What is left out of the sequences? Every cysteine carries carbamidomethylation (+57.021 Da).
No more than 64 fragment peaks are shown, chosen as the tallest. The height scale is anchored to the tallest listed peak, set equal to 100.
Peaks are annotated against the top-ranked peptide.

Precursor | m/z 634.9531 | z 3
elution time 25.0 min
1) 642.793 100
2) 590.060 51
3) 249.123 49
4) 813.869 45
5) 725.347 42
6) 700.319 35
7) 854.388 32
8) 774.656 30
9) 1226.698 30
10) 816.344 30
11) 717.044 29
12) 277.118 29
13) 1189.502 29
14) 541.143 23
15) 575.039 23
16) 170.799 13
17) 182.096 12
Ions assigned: a2 249.12; b2 277.12; y11++ 642.79; y14++ 813.87; y7 816.34
Best match: FEEVNPNEKADDENPR
Assignment confidence: 60%
Lower-ranked matches: none of these 40%
Precursor neutral mass: 1901.837 Da

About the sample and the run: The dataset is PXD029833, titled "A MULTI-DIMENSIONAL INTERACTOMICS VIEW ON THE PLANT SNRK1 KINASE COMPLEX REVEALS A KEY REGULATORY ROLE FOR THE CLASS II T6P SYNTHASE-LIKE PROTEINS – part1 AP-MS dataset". Material from Arabidopsis thaliana was analysed. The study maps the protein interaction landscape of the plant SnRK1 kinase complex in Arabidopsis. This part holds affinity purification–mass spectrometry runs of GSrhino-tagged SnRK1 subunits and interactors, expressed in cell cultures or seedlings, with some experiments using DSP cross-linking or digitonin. The proteins were cleaved with trypsin.